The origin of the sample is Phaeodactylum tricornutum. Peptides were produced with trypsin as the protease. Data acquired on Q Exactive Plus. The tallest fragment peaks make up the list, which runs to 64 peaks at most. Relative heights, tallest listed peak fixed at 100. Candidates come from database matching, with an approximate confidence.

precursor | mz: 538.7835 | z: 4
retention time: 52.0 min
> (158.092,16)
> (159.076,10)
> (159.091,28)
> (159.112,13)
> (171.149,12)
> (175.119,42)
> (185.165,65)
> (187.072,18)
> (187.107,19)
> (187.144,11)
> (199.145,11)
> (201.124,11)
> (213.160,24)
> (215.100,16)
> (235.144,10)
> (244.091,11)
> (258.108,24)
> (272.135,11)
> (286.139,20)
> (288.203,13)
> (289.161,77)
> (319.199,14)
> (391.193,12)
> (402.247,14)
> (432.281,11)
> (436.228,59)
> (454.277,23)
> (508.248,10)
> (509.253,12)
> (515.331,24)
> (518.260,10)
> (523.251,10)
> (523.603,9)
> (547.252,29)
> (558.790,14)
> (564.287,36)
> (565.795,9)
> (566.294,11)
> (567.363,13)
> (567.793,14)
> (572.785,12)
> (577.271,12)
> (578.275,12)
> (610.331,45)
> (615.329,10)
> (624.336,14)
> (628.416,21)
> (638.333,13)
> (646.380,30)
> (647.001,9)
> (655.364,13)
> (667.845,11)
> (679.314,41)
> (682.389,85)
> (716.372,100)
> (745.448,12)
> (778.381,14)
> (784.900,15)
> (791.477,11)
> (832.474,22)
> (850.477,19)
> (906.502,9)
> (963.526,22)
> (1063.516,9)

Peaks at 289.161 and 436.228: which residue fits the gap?
The separation is 147.067, consistent with phenylalanine (F) at residue mass 147.068.

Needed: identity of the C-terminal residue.
R (arginine).

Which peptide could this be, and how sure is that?
EGQKDDKYVVLVVDQFGGR
Reliability: 0.99

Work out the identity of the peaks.
y3 289.161, y4 436.228, y1 175.119, y6 679.314, y5 564.287, b2 187.072, y1-NH3 158.092, y7 778.381, b11++ 638.333, b10-H2O++ 572.785, y3-NH3 272.135, b9-H2O++ 523.251, a2 159.076

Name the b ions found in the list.
b2 and b11.

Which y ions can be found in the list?
y1, y3, y4, y5, y6 and y7.

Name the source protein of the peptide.
TPM domain-containing protein (PTTT1_LOCUS27558, A0A8J9T7L0), residues 154 to 172.